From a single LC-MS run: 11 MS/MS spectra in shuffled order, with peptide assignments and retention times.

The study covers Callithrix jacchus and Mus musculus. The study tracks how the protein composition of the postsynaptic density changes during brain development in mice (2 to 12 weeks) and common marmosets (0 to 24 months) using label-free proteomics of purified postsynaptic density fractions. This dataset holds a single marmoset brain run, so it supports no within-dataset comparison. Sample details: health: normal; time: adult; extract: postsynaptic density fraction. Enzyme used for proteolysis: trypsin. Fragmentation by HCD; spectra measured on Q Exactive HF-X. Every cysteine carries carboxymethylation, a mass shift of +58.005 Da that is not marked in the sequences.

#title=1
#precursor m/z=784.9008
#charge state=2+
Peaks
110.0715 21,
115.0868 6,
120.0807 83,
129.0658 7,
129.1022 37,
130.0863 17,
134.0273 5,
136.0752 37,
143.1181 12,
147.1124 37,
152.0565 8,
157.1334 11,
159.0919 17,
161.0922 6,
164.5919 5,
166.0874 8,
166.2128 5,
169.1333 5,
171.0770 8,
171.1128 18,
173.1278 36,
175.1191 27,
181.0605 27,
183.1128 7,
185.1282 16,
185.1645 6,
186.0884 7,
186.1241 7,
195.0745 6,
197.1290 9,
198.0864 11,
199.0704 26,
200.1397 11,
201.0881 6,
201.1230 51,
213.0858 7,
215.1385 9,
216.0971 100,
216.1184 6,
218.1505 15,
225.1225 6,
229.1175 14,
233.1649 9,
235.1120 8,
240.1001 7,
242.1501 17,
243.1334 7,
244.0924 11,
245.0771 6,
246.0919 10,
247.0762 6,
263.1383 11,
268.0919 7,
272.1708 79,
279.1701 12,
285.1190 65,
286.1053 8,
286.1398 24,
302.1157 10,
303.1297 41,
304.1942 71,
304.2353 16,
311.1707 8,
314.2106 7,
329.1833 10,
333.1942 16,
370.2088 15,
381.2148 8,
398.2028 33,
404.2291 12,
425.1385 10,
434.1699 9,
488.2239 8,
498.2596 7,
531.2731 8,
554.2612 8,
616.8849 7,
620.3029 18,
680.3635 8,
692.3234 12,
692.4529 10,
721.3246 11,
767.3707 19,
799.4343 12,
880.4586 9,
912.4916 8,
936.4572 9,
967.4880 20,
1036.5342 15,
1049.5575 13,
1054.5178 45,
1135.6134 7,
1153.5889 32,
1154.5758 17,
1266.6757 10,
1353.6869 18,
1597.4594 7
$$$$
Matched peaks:
- 147.1124: y1
- 333.1942: y2
- 404.2291: y3
- 620.3029: y5
- 767.3707: y6
- 880.4586: y7
- 967.4880: y8
- 1054.5178: y9
- 1153.5889: y10
- 1266.6757: y11
- 1353.6869: y12
- 216.0971: b2
- 303.1297: b3
- 1036.5342: b10
- 129.1022: y1-H2O
- 130.0863: y1-NH3
- 198.0864: b2-H2O
- 199.0704: b2-NH3
- 285.1190: b3-H2O
- 286.1053: b3-NH3
- 398.2028: b4-H2O
- 498.2596: b5-NH3
- 311.1707: internal QSI-H2O
- 329.1833: internal QSI
- 120.0807: imm. F
- 159.0919: imm. W
Peptide: SQSIVSSIFSEAWK, probability 99%
Eluted at 224.4 min

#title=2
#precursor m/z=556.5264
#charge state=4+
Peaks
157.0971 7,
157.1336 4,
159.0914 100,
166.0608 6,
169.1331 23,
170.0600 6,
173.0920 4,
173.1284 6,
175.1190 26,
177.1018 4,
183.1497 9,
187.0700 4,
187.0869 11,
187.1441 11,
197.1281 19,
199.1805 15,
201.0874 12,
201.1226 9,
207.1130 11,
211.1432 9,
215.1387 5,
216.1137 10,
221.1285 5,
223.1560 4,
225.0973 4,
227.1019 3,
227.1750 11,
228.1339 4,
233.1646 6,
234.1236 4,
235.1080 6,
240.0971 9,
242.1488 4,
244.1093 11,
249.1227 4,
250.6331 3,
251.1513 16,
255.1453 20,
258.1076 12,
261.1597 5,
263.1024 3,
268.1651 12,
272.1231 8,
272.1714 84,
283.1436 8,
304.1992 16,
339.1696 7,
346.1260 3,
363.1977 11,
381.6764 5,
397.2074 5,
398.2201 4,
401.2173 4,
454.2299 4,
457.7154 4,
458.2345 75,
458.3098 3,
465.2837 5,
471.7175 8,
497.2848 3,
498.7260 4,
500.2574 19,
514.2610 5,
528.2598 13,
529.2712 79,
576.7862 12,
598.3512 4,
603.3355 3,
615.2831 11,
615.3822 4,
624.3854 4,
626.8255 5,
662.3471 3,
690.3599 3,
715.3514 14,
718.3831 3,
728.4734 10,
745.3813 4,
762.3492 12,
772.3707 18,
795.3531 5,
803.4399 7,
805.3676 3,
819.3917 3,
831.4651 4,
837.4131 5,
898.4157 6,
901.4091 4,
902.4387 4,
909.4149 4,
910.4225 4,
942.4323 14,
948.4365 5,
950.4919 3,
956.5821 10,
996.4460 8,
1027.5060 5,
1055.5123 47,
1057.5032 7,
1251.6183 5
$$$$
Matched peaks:
- 175.1190: y1
- 272.1714: y2
- 401.2173: y3
- 458.2345: y4
- 529.2712: y5
- 715.3514: y6
- 772.3707: y7
- 901.4091: y8
- 251.1513: b2
- 398.2201: b3
- 497.2848: b4
- 795.3531: b6
- 942.4323: b7
- 471.7175: b7²⁺
- 1055.5123: b8
- 528.2598: b8²⁺
- 576.7862: b9²⁺
- 1251.6183: b10
- 255.1453: y2-NH3
- 223.1560: a2
- 169.1331: internal PV-CO
- 173.0920: internal AE-CO
- 183.1497: internal LP-CO
- 187.0700: internal EG
- 197.1281: internal PV
- 201.0874: internal AE
- 211.1432: internal LP
- 216.1137: internal GW-CO
- 227.1019: internal EP
- 233.1646: internal FL-CO
- 240.0971: internal AEG-H2O
- 244.1093: internal GW
- 258.1076: internal AEG
- 261.1597: internal FL
- 268.1651: internal PVA
- 397.2074: internal PVAE
- 454.2299: internal PVAEG
- 159.0914: imm. W
Peptide: LHFVHCFLPVAEGWAGEPR, probability 99%
Eluted at 213.6 min

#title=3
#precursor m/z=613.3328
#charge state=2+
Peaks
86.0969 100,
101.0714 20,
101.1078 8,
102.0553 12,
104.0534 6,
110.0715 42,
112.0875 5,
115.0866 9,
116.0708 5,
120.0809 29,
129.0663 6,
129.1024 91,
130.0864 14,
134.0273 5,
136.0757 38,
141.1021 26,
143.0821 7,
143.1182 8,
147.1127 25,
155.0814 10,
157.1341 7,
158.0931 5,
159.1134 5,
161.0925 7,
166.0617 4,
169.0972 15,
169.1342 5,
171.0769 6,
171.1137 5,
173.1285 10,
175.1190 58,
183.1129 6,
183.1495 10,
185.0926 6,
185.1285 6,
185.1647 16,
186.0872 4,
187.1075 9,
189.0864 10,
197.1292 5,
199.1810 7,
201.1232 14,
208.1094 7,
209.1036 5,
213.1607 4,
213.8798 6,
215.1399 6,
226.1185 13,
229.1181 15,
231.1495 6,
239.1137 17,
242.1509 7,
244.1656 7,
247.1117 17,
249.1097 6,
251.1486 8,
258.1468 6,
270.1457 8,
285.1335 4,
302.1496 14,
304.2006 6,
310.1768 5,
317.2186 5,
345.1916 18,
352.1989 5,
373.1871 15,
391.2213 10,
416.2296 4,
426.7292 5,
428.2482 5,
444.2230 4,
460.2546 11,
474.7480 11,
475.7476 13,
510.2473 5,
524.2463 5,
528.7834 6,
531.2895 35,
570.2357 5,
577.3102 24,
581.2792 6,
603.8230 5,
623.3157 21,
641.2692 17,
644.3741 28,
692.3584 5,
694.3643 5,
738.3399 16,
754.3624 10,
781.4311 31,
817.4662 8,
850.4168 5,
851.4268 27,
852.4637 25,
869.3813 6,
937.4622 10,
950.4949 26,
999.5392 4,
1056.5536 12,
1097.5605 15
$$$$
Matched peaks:
- 175.1190: y1
- 524.2463: y4
- 623.3157: y5
- 738.3399: y6
- 851.4268: y7
- 950.4949: y8
- 475.7476: y8²⁺
- 1097.5605: y9
- 158.0931: y1-NH3
- 101.1078: a1
- 86.0969: imm. L/I
- 102.0553: imm. E
- 112.0875: imm. R-NH3
- 120.0809: imm. F
- 136.0757: imm. Y
Peptide: KFVIDVGYER, probability 99%
Further peaks fit a co-eluting peptide: APGFAHLAGLDR, charge 2, m/z 612.83; its peaks: b2 169.0972, b3 226.1185, b4 373.1871, b5 444.2230, y4 460.2546, y5 531.2895, b6 581.2792, y6 644.3741, b7 694.3643, y7 781.4311, y8 852.4637, y9 999.5392, y10 1056.5536
Eluted at 180.9 min

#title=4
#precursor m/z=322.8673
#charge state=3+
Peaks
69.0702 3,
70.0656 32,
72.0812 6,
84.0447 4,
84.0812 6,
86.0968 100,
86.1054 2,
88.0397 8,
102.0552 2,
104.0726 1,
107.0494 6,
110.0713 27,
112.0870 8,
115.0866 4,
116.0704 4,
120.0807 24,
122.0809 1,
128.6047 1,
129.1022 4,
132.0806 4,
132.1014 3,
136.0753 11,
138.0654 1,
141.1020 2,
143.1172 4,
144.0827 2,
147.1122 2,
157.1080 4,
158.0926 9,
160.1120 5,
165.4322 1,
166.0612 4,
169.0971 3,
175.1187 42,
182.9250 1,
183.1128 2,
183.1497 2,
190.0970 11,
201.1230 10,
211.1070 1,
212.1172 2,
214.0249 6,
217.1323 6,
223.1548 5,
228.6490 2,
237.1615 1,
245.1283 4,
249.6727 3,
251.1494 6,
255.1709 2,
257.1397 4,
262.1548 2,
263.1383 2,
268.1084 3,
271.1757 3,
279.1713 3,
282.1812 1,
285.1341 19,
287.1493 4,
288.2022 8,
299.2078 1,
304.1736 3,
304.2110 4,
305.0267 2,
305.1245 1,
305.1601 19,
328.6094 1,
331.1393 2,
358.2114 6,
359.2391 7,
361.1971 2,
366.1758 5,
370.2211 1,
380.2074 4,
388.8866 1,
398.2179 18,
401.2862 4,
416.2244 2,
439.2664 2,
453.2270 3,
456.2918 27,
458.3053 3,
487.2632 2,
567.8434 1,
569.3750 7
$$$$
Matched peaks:
- 175.1187: y1
- 288.2022: y2
- 359.2391: y3
- 456.2918: y4
- 228.6490: y4²⁺
- 569.3750: y5
- 398.2179: b3
- 157.1080: y1-H2O
- 158.0926: y1-NH3
- 271.1757: y2-NH3
- 439.2664: y4-NH3
- 380.2074: b3-H2O
- 370.2211: a3
- 141.1020: internal PA-CO
- 169.0971: internal PA
- 223.1548: internal HI-CO
- 251.1494: internal HI
- 257.1397: internal FH-CO
- 282.1812: internal IPA
- 285.1341: internal FH
- 70.0656: imm. P
- 86.0968: imm. L/I
- 110.0713: imm. H
- 112.0870: imm. R-NH3
- 120.0807: imm. F
Peptide: LFHIPAIR, probability 99%
Eluted at 192.5 min

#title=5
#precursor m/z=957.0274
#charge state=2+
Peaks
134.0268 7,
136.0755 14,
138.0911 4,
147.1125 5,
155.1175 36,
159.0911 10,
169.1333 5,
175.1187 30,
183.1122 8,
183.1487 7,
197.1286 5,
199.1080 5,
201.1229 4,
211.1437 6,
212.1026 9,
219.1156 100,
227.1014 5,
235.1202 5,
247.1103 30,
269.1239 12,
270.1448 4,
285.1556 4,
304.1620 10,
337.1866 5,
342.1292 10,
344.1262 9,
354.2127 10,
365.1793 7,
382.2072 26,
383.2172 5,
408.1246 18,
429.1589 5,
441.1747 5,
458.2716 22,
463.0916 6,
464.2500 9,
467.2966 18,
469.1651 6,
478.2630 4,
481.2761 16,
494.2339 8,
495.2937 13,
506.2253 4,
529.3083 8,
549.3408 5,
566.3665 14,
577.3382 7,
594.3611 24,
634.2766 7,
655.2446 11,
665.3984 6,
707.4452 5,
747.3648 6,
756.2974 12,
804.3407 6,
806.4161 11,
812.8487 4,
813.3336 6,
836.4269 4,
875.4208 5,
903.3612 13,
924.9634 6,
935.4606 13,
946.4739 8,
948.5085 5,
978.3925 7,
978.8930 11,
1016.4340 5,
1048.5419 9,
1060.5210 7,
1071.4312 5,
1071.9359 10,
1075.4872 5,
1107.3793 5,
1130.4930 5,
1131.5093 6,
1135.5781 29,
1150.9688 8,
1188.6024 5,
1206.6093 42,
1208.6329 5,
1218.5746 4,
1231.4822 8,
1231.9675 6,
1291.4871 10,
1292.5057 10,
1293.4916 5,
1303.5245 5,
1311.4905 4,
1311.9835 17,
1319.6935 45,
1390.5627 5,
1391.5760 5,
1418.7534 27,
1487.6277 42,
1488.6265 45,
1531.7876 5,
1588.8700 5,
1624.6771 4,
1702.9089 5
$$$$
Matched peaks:
- 175.1187: y1
- 458.2716: y4
- 529.3083: y5
- 806.4161: y7
- 935.4606: y8
- 1048.5419: y9
- 1135.5781: y10
- 1206.6093: y11
- 1319.6935: y12
- 1418.7534: y13
- 1588.8700: y15
- 1702.9089: y16
- 211.1437: b2
- 382.2072: b4
- 495.2937: b5
- 594.3611: b6
- 707.4452: b7
- 1188.6024: y11-H2O
- 365.1793: b4-NH3
- 478.2630: b5-NH3
- 577.3382: b6-NH3
- 183.1487: a2
- 354.2127: a4
- 467.2966: a5
- 566.3665: a6
- 948.5085: p-NH3²⁺
- 269.1239: internal PNG
- 285.1556: internal NGL
- 481.2761: internal PNGLV
- 136.0755: imm. Y
Peptide: LPNGLVIASLENYAPVSR, probability 99%
Further peaks fit a co-eluting peptide: M[Oxidation]VCCSAWSEDHPVCNLFTCGFDR, charge 3, m/z 956.70; its peaks: b2 247.1103, b3 408.1246, y4 494.2339, y6 756.2974, y7 903.3612, y9 1130.4930, y12 1487.6277, y13 1624.6771
Eluted at 220.4 min

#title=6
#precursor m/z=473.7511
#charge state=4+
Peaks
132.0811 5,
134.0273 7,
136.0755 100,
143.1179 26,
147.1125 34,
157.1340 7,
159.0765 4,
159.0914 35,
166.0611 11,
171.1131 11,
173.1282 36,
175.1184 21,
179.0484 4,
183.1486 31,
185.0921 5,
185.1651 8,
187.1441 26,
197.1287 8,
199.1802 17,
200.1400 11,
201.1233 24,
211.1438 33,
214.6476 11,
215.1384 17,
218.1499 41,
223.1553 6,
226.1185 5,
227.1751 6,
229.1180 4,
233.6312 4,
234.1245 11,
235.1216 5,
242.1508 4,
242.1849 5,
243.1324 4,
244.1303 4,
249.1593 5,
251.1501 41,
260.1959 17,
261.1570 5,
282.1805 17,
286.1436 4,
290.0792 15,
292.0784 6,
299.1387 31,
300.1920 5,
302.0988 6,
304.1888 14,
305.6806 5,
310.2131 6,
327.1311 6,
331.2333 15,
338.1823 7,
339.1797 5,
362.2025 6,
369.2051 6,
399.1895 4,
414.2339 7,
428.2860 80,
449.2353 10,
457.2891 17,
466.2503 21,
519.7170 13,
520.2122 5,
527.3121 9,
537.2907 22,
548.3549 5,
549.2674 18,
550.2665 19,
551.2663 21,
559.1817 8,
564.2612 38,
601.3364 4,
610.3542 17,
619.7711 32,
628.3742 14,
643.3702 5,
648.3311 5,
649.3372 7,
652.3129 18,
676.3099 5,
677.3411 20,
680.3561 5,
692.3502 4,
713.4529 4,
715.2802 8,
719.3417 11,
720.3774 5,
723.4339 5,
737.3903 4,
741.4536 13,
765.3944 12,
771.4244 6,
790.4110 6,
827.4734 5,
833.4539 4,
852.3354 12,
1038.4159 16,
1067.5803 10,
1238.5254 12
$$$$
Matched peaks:
- 147.1125: y1
- 218.1499: y2
- 331.2333: y3
- 428.2860: y4
- 214.6476: y4²⁺
- 201.1233: b2
- 680.3561: b5
- 1238.5254: b10
- 619.7711: b10²⁺
- 676.3099: b11²⁺
- 200.1400: y2-H2O
- 173.1282: a2
- 282.1805: internal PLA
- 559.1817: internal PQGCD
- 159.0914: imm. W
Peptide: TVWHRPQGCDIIPLAK, probability 99%
Eluted at 192.5 min

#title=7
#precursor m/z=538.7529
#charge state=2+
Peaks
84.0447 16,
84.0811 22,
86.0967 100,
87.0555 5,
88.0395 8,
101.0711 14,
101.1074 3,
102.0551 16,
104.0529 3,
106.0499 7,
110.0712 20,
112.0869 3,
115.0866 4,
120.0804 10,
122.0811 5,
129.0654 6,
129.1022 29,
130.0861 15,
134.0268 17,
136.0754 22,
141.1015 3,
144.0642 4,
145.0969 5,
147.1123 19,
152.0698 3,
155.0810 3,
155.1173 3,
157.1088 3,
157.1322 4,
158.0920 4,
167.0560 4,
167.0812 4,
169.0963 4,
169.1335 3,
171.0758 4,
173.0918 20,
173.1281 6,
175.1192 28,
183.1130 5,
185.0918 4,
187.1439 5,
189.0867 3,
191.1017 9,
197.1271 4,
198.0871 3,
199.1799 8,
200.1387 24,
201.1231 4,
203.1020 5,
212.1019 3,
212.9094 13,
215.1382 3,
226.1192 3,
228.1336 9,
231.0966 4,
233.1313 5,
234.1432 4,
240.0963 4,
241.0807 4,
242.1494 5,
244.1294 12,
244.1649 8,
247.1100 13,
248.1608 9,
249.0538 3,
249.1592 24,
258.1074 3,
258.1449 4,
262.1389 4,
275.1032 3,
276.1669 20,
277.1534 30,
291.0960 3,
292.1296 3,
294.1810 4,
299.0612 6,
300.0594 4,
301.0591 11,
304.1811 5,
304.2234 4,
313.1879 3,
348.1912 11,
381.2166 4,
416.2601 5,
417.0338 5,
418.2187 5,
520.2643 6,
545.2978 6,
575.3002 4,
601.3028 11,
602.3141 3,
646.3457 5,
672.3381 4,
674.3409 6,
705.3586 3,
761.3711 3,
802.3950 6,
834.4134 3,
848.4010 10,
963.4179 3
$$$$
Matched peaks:
- 175.1192: y1
- 416.2601: y3
- 545.2978: y4
- 674.3409: y5
- 802.3950: y6
- 963.4179: y7
- 275.1032: b2
- 157.1088: y1-H2O
- 158.0920: y1-NH3
- 247.1100: a2
- 84.0447: imm. E-H2O
- 86.0967: imm. L/I
- 101.0711: imm. Q
- 102.0551: imm. E
- 112.0869: imm. R-NH3
Peptide: LCQEEQLR, probability 90%
Eluted at 73.2 min

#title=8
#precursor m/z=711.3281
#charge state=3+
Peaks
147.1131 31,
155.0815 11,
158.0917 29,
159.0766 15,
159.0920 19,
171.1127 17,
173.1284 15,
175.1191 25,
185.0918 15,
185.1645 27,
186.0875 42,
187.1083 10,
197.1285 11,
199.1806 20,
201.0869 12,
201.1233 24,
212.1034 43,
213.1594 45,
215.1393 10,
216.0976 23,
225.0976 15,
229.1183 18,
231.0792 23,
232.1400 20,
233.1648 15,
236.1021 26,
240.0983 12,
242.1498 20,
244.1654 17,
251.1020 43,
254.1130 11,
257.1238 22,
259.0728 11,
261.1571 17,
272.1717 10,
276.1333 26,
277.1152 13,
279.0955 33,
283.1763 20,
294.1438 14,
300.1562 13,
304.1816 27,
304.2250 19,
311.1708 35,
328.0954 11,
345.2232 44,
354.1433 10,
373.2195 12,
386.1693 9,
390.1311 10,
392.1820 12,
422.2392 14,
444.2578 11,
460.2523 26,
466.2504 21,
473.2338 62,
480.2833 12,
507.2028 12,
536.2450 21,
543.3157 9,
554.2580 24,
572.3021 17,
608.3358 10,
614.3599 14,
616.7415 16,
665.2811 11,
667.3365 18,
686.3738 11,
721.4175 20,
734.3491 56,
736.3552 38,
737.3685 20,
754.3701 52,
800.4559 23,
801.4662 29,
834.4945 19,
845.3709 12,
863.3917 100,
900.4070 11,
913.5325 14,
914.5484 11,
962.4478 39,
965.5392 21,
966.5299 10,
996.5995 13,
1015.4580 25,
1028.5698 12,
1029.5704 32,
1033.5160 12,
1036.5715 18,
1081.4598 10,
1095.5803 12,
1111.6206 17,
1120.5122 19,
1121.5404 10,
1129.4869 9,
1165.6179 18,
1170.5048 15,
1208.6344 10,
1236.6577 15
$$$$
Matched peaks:
- 175.1191: y1
- 232.1400: y2
- 345.2232: y3
- 460.2523: y4
- 734.3491: y6
- 863.3917: y7
- 962.4478: y8
- 1120.5122: y10
- 225.0976: b2
- 354.1433: b3
- 554.2580: b5
- 667.3365: b6
- 754.3701: b7
- 1170.5048: b11
- 158.0917: y1-NH3
- 845.3709: y7-H2O
- 536.2450: b5-H2O
- 736.3552: b7-H2O
- 1081.4598: b10-H2O
- 300.1562: internal AVE
- 390.1311: internal VEC
Peptide: SHESLLSPCSAVECLDLGR, probability 99%
Further peaks fit a co-eluting peptide: DYIDISVAVATPR, charge 2, m/z 710.38; its peaks: y2 272.1717, b2 279.0955, y3 373.2195, b3 392.1820, y4 444.2578, y6 614.3599, y8 800.4559, y10 1028.5698
Eluted at 214.1 min

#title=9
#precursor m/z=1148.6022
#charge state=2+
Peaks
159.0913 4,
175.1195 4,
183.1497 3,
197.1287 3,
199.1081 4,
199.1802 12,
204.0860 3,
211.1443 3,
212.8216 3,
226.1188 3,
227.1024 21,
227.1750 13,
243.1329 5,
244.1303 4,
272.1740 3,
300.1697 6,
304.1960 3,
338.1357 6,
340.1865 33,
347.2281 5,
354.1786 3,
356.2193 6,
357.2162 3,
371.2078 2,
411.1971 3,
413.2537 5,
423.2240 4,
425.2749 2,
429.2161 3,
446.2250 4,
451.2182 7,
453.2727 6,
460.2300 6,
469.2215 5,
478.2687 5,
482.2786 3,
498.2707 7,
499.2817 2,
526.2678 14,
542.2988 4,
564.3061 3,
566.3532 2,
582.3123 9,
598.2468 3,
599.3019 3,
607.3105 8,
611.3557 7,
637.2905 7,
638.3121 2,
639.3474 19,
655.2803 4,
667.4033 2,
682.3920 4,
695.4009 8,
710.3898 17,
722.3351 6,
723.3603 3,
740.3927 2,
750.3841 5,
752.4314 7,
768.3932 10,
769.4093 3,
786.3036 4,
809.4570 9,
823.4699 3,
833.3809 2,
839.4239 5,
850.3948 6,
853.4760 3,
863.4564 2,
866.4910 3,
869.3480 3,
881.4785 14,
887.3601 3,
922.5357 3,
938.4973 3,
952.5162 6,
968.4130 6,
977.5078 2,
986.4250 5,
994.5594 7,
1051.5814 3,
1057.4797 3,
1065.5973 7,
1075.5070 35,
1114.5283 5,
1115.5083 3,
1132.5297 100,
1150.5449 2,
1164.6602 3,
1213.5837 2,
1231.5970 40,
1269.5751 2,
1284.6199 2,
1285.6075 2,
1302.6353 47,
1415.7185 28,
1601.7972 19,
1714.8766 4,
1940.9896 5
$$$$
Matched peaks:
- 347.2281: y3
- 478.2687: y4
- 607.3105: y5
- 722.3351: y6
- 850.3948: y7
- 1075.5070: y9
- 1132.5297: y10
- 1231.5970: y11
- 1302.6353: y12
- 1415.7185: y13
- 1601.7972: y14
- 1714.8766: y15
- 1940.9896: y17
- 227.1750: b2
- 356.2193: b3
- 453.2727: b4
- 582.3123: b5
- 695.4009: b6
- 881.4785: b7
- 994.5594: b8
- 1065.5973: b9
- 1164.6602: b10
- 1114.5283: y10-H2O
- 1115.5083: y10-NH3
- 1213.5837: y11-H2O
- 1284.6199: y12-H2O
- 1285.6075: y12-NH3
- 564.3061: b5-H2O
- 199.1802: a2
- 425.2749: a4
- 667.4033: a6
- 853.4760: a7
- 199.1081: internal EP-CO
- 226.1188: internal PQ
- 227.1024: internal EP
- 243.1329: internal LE
- 272.1740: internal LW-CO
- 300.1697: internal LW
- 340.1865: internal LEP
- 354.1786: internal PQQ
- 371.2078: internal WLA
- 411.1971: internal GPQQ
- 413.2537: internal LWL
- 429.2161: internal ELW
- 526.2678: internal PELW
- 542.2988: internal ELWL
- 598.2468: internal PQQDE
- 639.3474: internal PELWL
- 710.3898: internal PELWLA
- 159.0913: imm. W
Peptide: ILEPELWLAVGPQQDEMTVK, probability 99%
Eluted at 225.1 min

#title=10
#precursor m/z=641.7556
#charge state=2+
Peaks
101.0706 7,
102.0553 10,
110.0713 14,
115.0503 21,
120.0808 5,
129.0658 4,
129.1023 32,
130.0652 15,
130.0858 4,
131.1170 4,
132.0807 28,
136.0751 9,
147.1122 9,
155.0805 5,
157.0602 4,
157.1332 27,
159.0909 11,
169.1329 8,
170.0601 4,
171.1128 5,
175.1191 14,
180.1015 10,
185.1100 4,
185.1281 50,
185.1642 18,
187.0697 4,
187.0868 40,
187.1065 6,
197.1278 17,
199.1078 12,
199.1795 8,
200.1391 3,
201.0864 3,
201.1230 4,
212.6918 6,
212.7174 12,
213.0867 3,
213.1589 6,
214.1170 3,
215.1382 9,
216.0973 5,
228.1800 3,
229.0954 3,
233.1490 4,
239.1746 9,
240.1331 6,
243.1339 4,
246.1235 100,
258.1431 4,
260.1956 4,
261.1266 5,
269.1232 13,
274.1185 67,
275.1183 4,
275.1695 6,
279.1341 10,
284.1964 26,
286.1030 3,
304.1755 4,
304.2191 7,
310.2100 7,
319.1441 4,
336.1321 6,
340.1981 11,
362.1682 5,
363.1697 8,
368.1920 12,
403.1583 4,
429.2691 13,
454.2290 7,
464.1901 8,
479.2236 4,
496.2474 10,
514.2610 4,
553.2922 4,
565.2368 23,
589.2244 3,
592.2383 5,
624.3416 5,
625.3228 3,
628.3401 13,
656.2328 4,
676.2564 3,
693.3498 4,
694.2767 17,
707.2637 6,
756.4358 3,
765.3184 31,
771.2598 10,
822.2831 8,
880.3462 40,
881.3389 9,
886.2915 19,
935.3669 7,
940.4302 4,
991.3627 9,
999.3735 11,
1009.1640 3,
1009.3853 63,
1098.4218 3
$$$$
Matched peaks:
- 175.1191: y1
- 336.1321: y2
- 464.1901: y3
- 565.2368: y4
- 694.2767: y5
- 765.3184: y6
- 880.3462: y7
- 1009.3853: y8
- 274.1185: b2
- 403.1583: b3
- 589.2244: b5
- 991.3627: y8-H2O
- 246.1235: a2
- 101.0706: imm. Q
- 102.0553: imm. E
- 159.0909: imm. W
Peptide: SWEDAETQCR, probability 99%
Eluted at 132.6 min

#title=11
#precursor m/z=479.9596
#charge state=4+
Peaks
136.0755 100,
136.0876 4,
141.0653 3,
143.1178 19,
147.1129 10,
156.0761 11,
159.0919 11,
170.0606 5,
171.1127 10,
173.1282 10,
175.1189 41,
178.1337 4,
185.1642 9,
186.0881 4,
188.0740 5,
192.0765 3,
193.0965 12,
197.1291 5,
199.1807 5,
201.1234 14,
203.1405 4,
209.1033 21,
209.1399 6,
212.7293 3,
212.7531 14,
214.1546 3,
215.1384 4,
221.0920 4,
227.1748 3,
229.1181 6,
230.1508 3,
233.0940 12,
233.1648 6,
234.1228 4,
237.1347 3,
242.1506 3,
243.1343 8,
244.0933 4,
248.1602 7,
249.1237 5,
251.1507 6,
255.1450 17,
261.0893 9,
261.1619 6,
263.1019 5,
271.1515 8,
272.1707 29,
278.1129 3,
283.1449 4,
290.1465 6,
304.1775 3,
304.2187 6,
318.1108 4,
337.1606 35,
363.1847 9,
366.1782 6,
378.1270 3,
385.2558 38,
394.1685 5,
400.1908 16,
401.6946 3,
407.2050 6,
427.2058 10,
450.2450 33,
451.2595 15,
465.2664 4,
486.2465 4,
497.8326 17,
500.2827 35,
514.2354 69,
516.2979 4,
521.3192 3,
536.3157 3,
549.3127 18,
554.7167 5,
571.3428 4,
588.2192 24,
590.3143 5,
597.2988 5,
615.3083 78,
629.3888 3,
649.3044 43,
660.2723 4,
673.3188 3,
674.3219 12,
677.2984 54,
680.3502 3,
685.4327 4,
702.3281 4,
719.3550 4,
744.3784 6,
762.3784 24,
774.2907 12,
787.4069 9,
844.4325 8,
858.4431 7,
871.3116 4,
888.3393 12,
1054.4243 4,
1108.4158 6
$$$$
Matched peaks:
- 175.1189: y1
- 290.1465: y2
- 427.2058: y3
- 588.2192: y4
- 774.2907: y5
- 888.3393: y6
- 1108.4158: y8
- 554.7167: y8²⁺
- 209.1033: b2
- 337.1606: b3
- 450.2450: b4
- 549.3127: b5
- 680.3502: b6
- 871.3116: y6-NH3
- 521.3192: a5
- 318.1108: internal MEG
- 136.0755: imm. Y
- 159.0919: imm. W
Peptide: AHQLVMEGYNWCHDR, probability 99%
Further peaks fit a co-eluting peptide: RNENYFDDIPR, charge 3, m/z 480.23; its peaks: b2 271.1515, y2 272.1707, y3 385.2558, b3 400.1908, y4 500.2827, b4 514.2354, y5 615.3083, b5 677.2984, y6 762.3784, b8 1054.4243
Eluted at 183.0 min